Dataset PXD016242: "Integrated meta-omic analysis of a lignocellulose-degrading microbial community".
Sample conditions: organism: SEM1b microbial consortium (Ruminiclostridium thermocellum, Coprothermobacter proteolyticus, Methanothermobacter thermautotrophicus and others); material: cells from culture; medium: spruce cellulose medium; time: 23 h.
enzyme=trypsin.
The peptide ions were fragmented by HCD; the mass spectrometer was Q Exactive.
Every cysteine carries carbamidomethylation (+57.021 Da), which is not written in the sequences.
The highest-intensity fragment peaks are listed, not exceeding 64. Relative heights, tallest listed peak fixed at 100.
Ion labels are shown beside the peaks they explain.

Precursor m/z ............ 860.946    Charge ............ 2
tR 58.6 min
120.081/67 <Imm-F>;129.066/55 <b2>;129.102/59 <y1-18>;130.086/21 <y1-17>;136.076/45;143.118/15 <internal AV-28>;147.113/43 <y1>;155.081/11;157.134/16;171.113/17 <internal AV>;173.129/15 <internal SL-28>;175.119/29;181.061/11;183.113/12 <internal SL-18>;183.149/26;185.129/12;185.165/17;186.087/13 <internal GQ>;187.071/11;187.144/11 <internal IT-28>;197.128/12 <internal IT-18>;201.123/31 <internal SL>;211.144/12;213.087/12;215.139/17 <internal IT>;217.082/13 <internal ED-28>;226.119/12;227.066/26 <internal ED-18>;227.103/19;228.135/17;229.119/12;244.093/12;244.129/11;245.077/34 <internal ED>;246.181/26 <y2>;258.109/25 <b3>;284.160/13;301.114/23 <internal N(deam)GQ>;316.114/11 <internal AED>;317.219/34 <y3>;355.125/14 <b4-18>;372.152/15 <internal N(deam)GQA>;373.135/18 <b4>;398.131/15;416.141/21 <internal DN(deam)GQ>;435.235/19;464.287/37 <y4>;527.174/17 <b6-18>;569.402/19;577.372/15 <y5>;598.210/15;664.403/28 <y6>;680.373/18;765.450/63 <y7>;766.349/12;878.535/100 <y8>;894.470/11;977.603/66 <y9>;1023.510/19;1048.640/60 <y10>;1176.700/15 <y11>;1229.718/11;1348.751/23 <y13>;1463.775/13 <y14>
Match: GAEDN(deam)GQAVITSLFAVK
Probability correct: 0.95
Modifications: deamidation on N5; Theoretical neutral mass: 1719.8679 Da; Explained intensity: 71%; Backbone bonds with an ion: 14 of 16; From protein: Succinyl-diaminopimelate desuccinylase (COPRO5265_0246, B5Y767); Position in protein: 121-137; Organism: Coprothermobacter proteolyticus; Order taken from the database: G1-A2, N5-G6